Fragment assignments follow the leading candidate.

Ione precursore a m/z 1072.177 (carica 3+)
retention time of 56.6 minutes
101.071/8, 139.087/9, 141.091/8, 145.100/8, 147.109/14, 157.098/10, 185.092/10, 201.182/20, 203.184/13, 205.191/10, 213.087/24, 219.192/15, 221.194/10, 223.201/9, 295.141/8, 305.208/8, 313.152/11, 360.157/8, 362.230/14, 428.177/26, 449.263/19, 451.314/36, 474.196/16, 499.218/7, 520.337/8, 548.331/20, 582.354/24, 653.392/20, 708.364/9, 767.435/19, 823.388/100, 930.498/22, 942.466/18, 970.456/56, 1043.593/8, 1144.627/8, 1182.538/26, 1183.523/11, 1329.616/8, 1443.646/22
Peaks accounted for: y1 +K(itraq8) = 451.314, y2 +M = 582.354, y3 +A = 653.392, y4 +N = 767.435, y5 +Y = 930.498, y6 +L = 1043.593, y7 +T = 1144.627, b1 +(itraq8)-G = 362.230, b2 +S = 449.263, b3 +V = 548.331, b4 +C(cam) = 708.364, b5 +D = 823.388, b6 +F = 970.456, b8 +PD = 1182.538, b9 +F = 1329.616, b10 +N = 1443.646, a3 = 520.337, a6 = 942.466, int. PS-CO = 157.098, int. PS = 185.092, int. PD = 213.087, int. DFP = 360.157, int. PSQD = 428.177, int. PDFN = 474.196, imm. Q = 101.071
Candidate sequences: {"(itraq8)-GSVC(cam)DFPDFNPSQDAETLYNAMK(itraq8)": "99%"}
Formula: C126[13C]14H212N34[15N]2O46S2
Calculated monoisotopic mass: 3213.5208 Da
Matched intensity: 77%
Precursor neutral mass: 3213.509 Da

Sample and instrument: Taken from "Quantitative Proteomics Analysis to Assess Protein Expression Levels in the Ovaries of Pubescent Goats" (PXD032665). The origin of the sample is Capra hircus. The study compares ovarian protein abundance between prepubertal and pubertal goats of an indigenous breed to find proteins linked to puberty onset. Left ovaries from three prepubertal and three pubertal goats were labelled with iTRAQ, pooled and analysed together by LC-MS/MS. Sample conditions: strain: Anhui white goat; material: ovary; itraq mix: prepubertal and pubertal ovaries. Digestion enzyme: trypsin. The spectra were recorded on Q Exactive HF.